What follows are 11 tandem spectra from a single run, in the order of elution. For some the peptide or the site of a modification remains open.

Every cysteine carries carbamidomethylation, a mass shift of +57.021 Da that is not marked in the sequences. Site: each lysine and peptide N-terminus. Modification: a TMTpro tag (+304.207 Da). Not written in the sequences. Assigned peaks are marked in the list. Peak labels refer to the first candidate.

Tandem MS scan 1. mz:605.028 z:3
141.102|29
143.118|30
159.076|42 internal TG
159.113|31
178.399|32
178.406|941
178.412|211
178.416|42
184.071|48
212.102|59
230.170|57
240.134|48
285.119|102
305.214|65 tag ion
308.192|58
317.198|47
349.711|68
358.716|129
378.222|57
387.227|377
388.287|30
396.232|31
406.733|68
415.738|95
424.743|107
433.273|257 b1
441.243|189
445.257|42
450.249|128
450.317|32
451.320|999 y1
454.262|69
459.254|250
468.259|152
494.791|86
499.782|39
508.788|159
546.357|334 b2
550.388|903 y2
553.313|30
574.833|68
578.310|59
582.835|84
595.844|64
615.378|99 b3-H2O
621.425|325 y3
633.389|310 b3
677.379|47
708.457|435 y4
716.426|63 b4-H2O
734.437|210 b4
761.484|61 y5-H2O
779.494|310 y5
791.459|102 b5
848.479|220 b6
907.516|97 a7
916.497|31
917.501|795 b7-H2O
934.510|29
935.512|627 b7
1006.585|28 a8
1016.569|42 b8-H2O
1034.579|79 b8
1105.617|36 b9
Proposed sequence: QLSTGGSVASAVK
How sure: secure, 99%
Lower-ranked matches: none close
Molecular formula: C66[13C]14H139N17[15N]4O25; Share of listed intensity explained: 60%; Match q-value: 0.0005; Cleavage: one end was not made by the enzyme

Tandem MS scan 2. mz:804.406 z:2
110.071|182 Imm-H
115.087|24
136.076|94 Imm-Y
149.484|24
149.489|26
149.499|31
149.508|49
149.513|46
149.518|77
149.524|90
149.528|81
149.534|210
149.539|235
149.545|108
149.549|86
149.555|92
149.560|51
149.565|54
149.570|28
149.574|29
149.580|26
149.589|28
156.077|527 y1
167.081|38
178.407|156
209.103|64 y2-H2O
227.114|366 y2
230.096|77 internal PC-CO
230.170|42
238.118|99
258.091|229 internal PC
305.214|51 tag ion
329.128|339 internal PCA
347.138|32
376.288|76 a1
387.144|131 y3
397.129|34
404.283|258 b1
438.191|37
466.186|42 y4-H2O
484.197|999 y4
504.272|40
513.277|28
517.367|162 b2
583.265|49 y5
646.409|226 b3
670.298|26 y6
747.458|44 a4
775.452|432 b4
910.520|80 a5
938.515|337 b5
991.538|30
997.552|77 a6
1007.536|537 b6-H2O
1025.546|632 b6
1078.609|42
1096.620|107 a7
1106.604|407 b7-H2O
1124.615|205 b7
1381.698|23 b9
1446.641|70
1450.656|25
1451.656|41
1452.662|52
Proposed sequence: VLEEYSVPCAH
How sure: secure, 99%
Lower-ranked matches: none close
Molecular formula: C65[13C]7H111N15[15N]2O22S; Share of listed intensity explained: 76%; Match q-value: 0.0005; Cleavage: one end was not made by the enzyme

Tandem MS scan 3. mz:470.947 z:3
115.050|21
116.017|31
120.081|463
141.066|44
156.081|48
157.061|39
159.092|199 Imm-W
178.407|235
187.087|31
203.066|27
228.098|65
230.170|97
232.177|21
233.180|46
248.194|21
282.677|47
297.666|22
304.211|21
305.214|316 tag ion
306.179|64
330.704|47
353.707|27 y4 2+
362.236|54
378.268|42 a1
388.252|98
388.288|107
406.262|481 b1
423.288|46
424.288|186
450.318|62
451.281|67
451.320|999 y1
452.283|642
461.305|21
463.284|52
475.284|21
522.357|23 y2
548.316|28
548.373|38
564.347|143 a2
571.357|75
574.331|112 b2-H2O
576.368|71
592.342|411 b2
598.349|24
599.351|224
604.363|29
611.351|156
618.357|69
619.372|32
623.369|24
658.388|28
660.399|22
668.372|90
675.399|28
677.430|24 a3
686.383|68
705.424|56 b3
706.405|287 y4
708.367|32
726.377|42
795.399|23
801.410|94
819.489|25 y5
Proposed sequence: TWLDS[-18.0106]AK
How sure: uncertain, 45%
Lower-ranked matches: TWLD[-18.0106]SAK [uncertain, 45%]

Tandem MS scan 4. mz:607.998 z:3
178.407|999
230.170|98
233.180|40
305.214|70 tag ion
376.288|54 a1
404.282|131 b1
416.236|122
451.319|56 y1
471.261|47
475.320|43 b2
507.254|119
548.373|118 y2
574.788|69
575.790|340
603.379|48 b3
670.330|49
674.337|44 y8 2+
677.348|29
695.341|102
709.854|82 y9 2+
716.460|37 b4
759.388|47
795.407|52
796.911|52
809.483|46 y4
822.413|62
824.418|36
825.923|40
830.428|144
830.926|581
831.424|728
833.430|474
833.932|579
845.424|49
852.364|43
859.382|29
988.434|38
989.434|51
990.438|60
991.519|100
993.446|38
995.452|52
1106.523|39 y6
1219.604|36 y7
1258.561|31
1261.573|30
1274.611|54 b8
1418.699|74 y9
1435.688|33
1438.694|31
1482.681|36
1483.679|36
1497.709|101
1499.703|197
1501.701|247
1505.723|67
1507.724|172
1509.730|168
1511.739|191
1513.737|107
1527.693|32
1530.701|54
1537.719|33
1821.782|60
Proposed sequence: VAQLCDFNPK, carrying a sodium ion in place of a proton (+21.982 Da) at an undetermined site
How sure: uncertain, 40%
Lower-ranked matches: none close

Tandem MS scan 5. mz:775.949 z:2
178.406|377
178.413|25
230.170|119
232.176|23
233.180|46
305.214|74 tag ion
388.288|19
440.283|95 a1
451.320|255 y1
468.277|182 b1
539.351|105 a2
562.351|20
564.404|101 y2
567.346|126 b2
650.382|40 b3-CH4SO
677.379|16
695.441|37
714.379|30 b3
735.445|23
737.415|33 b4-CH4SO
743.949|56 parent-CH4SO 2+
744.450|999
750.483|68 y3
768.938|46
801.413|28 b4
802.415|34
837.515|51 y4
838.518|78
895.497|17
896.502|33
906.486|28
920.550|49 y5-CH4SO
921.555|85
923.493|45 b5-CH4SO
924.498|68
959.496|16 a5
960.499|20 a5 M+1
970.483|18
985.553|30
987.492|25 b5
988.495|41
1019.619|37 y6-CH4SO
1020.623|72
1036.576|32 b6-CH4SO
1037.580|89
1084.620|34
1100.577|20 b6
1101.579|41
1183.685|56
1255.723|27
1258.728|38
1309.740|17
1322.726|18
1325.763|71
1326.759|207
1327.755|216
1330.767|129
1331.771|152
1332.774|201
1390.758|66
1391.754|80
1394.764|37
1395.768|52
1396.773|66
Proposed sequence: YVM[+15.9949]SWIK
How sure: secure, 99%
Lower-ranked matches: none close
Molecular formula: C61[13C]14H117N11[15N]4O17S; Share of listed intensity explained: 28%; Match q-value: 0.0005

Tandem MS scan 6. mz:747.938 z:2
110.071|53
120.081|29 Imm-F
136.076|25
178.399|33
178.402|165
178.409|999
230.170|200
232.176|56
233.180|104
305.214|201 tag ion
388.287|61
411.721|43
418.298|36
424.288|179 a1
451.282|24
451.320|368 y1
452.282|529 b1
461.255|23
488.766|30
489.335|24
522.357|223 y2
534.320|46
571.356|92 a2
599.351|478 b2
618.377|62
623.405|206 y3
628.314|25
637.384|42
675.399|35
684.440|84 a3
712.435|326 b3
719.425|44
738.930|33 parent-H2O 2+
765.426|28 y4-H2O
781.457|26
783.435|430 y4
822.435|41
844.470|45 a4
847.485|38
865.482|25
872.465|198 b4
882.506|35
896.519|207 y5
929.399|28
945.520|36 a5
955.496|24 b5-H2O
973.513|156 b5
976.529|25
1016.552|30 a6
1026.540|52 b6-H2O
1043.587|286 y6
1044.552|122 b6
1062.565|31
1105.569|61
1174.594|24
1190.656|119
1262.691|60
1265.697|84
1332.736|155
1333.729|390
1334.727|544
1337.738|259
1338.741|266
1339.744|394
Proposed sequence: FFICTAK
How sure: secure, 99%
Lower-ranked matches: none close
Molecular formula: C58[13C]14H113N11[15N]4O16S; Share of listed intensity explained: 48%; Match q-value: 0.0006; Cleavage: one end was not made by the enzyme

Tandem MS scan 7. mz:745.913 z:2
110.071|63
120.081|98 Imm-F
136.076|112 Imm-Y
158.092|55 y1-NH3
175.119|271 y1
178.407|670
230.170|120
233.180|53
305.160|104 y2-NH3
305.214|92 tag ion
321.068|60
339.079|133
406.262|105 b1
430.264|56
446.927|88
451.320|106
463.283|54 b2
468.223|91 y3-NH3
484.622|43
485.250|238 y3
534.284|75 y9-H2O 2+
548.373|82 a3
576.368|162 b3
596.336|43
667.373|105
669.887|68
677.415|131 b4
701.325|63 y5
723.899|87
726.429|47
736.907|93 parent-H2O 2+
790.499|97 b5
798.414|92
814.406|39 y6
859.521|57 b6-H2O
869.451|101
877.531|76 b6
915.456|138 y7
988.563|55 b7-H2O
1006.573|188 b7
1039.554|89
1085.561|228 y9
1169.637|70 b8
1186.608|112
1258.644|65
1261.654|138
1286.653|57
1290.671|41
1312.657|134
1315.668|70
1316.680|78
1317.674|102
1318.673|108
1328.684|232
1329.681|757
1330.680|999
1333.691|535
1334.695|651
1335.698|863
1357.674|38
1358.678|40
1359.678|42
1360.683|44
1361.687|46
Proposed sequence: TGITLSEYFR
How sure: secure, 99%
Lower-ranked matches: none close
Molecular formula: C62[13C]7H108N14[15N]2O20; Share of listed intensity explained: 28%; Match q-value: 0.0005; Cleavage: one end was not made by the enzyme

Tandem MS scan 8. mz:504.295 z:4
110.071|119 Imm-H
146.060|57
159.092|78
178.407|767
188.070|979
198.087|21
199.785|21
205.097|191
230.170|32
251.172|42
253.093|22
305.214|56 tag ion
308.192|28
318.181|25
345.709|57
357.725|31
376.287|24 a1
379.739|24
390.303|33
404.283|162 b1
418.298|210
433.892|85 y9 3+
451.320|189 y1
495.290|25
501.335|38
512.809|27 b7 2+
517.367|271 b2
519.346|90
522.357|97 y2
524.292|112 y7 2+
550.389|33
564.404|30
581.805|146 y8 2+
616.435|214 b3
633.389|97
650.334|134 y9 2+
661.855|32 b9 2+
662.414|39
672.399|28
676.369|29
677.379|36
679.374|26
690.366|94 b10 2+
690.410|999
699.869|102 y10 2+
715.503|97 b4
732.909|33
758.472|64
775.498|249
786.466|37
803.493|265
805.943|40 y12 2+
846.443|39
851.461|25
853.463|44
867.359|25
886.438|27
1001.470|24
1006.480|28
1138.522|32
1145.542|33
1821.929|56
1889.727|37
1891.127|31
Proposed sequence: VLVVHDGFEGLAK with a sodium ion in place of a proton (+21.982 Da); the site is not settled
How sure: probable, 90%
Lower-ranked matches: none close

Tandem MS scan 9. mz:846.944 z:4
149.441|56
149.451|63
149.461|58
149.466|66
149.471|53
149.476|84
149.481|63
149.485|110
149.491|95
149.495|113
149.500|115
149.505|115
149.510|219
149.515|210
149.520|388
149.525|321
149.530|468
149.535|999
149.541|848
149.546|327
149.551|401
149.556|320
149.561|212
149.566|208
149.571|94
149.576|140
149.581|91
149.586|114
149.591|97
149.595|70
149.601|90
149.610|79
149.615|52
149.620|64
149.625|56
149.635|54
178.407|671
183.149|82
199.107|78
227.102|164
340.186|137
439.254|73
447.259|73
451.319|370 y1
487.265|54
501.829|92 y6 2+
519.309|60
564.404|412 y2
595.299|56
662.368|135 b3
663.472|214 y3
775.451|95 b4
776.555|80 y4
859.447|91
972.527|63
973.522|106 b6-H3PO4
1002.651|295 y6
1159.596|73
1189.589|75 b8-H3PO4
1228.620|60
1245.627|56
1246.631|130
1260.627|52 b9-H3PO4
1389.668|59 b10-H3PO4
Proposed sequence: EEVLS[+79.9663]ESEAENQQAGAAALAPEIVIK
How sure: probable, 85%
Lower-ranked matches: none close
Molecular formula: C131[13C]14H241N32[15N]4O53P; Share of listed intensity explained: 18%; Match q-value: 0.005

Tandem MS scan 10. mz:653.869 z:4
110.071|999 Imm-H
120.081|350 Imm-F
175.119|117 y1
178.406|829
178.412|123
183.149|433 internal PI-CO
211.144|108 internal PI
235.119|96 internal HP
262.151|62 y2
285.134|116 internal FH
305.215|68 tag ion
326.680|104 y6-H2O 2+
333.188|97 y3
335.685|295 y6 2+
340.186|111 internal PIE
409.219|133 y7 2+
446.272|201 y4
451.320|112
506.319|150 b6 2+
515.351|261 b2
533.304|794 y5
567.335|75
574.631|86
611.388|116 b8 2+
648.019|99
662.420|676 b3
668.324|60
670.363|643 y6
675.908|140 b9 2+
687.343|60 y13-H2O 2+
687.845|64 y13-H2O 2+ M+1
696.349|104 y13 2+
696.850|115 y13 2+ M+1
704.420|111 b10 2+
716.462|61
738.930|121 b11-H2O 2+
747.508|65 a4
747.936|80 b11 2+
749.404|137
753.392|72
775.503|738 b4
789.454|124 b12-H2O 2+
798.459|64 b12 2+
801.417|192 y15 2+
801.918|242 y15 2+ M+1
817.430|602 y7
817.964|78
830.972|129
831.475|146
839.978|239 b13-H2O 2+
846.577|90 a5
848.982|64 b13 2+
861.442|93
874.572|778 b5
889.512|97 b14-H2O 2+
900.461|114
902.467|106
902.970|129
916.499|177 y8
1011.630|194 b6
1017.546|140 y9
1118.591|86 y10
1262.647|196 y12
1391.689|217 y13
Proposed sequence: PLFLVHPIEGSTTVFHSLASR
How sure: secure, 99%
Lower-ranked matches: none close
Molecular formula: C115[13C]7H191N29[15N]2O32; Share of listed intensity explained: 82%; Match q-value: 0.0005

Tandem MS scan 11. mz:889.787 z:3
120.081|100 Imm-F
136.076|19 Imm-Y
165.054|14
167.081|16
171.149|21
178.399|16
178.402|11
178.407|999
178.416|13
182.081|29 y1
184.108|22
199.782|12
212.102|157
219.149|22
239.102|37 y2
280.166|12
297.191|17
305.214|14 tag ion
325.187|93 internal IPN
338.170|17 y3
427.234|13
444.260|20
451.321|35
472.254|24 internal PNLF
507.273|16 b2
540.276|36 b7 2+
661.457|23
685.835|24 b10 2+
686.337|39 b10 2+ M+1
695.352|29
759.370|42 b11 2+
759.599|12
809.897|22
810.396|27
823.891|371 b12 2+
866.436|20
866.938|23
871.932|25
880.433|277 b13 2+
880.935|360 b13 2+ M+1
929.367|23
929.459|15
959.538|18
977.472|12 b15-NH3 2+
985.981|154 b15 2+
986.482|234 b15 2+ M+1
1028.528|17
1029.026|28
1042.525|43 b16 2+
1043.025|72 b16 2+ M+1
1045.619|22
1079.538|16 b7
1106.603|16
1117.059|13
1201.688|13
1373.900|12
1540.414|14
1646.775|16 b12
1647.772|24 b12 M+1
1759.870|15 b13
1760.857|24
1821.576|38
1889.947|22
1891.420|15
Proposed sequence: SDGFRPDYAGFEIPNLFVVGY
How sure: secure, 99%
Lower-ranked matches: none close
Molecular formula: C120[13C]7H180N26[15N]2O35; Share of listed intensity explained: 53%; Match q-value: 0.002; Cleavage: one end was not made by the enzyme

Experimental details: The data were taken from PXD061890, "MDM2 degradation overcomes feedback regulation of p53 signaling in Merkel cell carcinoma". Derived from Homo sapiens. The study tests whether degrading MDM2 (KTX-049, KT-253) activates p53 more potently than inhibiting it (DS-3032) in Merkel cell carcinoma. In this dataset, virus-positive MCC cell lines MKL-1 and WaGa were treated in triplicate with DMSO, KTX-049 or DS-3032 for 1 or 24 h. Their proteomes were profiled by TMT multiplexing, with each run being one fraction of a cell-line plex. enzyme=trypsin. The mass spectrometer used was Orbitrap Fusion Lumos, with HCD as the fragmentation method.